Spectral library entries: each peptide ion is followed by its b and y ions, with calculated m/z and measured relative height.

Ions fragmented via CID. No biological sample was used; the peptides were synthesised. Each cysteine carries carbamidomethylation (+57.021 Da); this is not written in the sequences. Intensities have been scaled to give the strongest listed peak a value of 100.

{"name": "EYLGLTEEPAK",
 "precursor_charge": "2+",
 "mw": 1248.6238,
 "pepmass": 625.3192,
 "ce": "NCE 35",
 "data": [[218.150, 1, "y2"], [287.148, 1, "y5^2"], [293.113, 8, "b2"], [315.203, 10, "y3"], [337.671, 1, "y6^2"], [394.213, 1, "y7^2"], [406.197, 5, "b3"], [422.724, 1, "y8^2"], [444.245, 13, "y4"], [463.219, 2, "b4"], [479.266, 19, "y9^2"], [560.798, 1, "y10^2"], [573.288, 20, "y5"], [576.303, 12, "b5"], [674.336, 100, "y6"], [677.350, 3, "b6"], [787.420, 11, "y7"], [806.393, 3, "b7"], [844.441, 46, "y8"], [935.436, 5, "b8"], [957.525, 19, "y9"], [1032.488, 1, "b9"], [1103.526, 2, "b10"], [1120.589, 1, "y10"]]}

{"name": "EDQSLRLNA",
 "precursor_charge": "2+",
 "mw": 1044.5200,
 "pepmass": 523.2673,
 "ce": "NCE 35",
 "data": [[204.098, 17, "y2"], [237.145, 1, "y4^2"], [245.077, 5, "b2"], [317.182, 24, "y3"], [337.203, 2, "y6^2"], [373.135, 8, "b3"], [401.233, 16, "y7^2"], [421.722, 1, "b7^2"], [458.746, 7, "y8^2"], [473.283, 100, "y4"], [478.743, 66, "b8^2"], [573.251, 10, "b5"], [586.367, 23, "y5"], [673.399, 43, "y6"], [729.353, 21, "b6"], [801.458, 10, "y7"], [842.437, 20, "b7"], [916.485, 1, "y8"], [956.480, 1, "b8"]]}

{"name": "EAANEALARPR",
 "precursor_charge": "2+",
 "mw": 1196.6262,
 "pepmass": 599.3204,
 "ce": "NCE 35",
 "data": [[175.119, 3, "y1"], [201.087, 2, "b2"], [272.124, 28, "b3"], [272.172, 28, "y2"], [306.701, 1, "y5^2"], [342.219, 32, "y6^2"], [386.167, 5, "b4"], [406.741, 5, "y7^2"], [428.273, 7, "y3"], [463.738, 11, "b9^2"], [463.762, 11, "y8^2"], [499.281, 35, "y9^2"], [499.310, 35, "y4"], [512.265, 1, "b10^2"], [515.210, 4, "b5"], [534.799, 100, "y10^2"], [586.247, 2, "b6"], [612.394, 9, "y5"], [683.431, 24, "y6"], [699.331, 1, "b7"], [770.368, 3, "b8"], [812.474, 4, "y7"], [926.469, 27, "b9"], [926.517, 27, "y8"], [997.554, 1, "y9"], [1023.522, 7, "b10"], [1068.591, 1, "y10"]]}

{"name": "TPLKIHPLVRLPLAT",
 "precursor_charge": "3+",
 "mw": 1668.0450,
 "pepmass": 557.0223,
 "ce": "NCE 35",
 "data": [[191.103, 4, "y2"], [199.108, 3, "b2"], [220.647, 1, "b4^2"], [277.189, 1, "b5^2"], [304.187, 1, "y3"], [312.192, 5, "b3"], [345.719, 5, "b6^2"], [385.250, 1, "y7^2"], [394.245, 3, "b7^2"], [401.239, 6, "y4"], [440.287, 6, "b4"], [441.792, 8, "y8^2"], [500.321, 5, "b9^2"], [514.324, 4, "y5"], [553.371, 1, "b5"], [558.848, 1, "y10^2"], [578.372, 5, "b10^2"], [615.390, 4, "y11^2"], [634.914, 9, "b11^2"], [670.425, 10, "y6"], [679.438, 14, "y12^2"], [683.440, 4, "b12^2"], [690.430, 74, "b6"], [735.980, 32, "y13^2"], [739.982, 63, "b13^2"], [769.493, 38, "y7"], [775.501, 100, "b14^2"], [784.506, 18, "y14^2"], [787.482, 1, "b7"], [882.577, 7, "y8"], [900.567, 1, "b8"], [979.630, 15, "y9"], [999.635, 1, "b9"], [1116.689, 1, "y10"], [1155.736, 1, "b10"], [1229.773, 1, "y11"], [1268.820, 1, "b11"], [1357.868, 1, "y12"]]}

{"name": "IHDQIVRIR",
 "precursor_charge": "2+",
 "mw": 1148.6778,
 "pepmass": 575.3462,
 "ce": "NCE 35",
 "data": [[175.119, 12, "y1"], [247.622, 1, "b4^2"], [251.150, 33, "b2"], [272.190, 2, "y4^2"], [288.203, 12, "y2"], [304.164, 1, "b5^2"], [353.698, 2, "b6^2"], [366.177, 18, "b3"], [392.761, 100, "y6^2"], [444.304, 6, "y3"], [450.275, 25, "y7^2"], [488.290, 20, "b8^2"], [494.236, 12, "b4"], [518.804, 46, "y8^2"], [543.373, 85, "y4"], [607.320, 4, "b5"], [656.457, 6, "y5"], [706.388, 6, "b6"], [784.515, 25, "y6"], [862.489, 15, "b7"], [899.542, 10, "y7"], [975.573, 24, "b8"]]}

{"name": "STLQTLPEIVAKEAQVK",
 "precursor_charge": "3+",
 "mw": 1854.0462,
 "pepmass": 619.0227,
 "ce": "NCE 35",
 "data": [[189.087, 2, "b2"], [223.142, 1, "y4^2"], [246.181, 1, "y2"], [302.171, 2, "b3"], [374.240, 1, "y3"], [387.229, 1, "y7^2"], [430.230, 5, "b4"], [436.764, 1, "y8^2"], [445.277, 1, "y4"], [493.306, 3, "y9^2"], [531.277, 4, "b5"], [557.827, 1, "y10^2"], [574.320, 1, "y5"], [606.353, 48, "y11^2"], [641.374, 1, "b12^2"], [644.361, 3, "b6"], [662.895, 32, "y12^2"], [702.414, 1, "y6"], [705.896, 1, "b13^2"], [713.419, 100, "y13^2"], [741.414, 1, "b7"], [773.452, 1, "y7"], [777.448, 75, "y14^2"], [805.443, 1, "b15^2"], [833.991, 38, "y15^2"], [854.978, 1, "b16^2"], [870.457, 1, "b8"], [872.520, 1, "y8"], [884.514, 1, "y16^2"], [983.541, 1, "b9"], [985.604, 1, "y9"], [1082.609, 1, "b10"], [1114.647, 1, "y10"], [1153.646, 1, "b11"], [1211.699, 1, "y11"]]}

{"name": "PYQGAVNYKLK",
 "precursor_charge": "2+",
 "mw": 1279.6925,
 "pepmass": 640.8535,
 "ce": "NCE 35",
 "data": [[260.197, 8, "y2"], [261.123, 30, "b2"], [333.203, 2, "y5^2"], [382.737, 1, "y6^2"], [388.292, 6, "y3"], [389.182, 36, "b3"], [418.255, 1, "y7^2"], [446.203, 4, "b4"], [446.766, 2, "y8^2"], [510.795, 30, "y9^2"], [517.241, 9, "b5"], [551.355, 10, "y4"], [567.801, 11, "b10^2"], [592.327, 36, "y10^2"], [616.309, 13, "b6"], [665.398, 24, "y5"], [730.352, 6, "b7"], [764.466, 32, "y6"], [835.504, 15, "y7"], [892.525, 100, "y8"], [893.415, 30, "b8"], [1020.584, 94, "y9"], [1021.510, 43, "b9"], [1134.594, 19, "b10"], [1183.647, 10, "y10"]]}